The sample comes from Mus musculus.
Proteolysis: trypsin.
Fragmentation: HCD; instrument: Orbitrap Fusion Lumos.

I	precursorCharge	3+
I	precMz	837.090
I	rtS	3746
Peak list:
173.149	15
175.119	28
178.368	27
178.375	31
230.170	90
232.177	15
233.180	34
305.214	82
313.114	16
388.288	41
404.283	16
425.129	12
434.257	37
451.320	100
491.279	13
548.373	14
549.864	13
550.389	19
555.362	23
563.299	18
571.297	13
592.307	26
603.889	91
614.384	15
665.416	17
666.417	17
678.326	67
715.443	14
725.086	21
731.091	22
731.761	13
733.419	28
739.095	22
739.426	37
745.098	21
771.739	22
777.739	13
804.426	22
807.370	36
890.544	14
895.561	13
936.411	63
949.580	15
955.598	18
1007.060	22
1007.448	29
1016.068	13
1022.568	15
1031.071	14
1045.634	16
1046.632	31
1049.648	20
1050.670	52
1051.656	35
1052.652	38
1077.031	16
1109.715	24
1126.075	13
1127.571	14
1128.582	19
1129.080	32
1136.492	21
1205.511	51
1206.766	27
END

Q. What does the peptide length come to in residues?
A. Number of residues: 13.

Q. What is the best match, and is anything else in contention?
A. (+304.21)-EEDEEAES(+79.97)PPEK(+304.21)K(+304.21), probability 99%

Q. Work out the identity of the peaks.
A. 305.214 -> cleaved tag | 434.257 -> b1 | 451.320 -> y1 | 555.362 -> y4²⁺ | 563.299 -> b2 | 603.889 -> y5²⁺ | 678.326 -> b3 | 804.426 -> precursor-H3PO4³⁺ | 807.370 -> b4 | 936.411 -> b5 | 1007.448 -> b6 | 1109.715 -> y4 | 1136.492 -> b7 | 1205.511 -> b8-H3PO4 | 1206.766 -> y5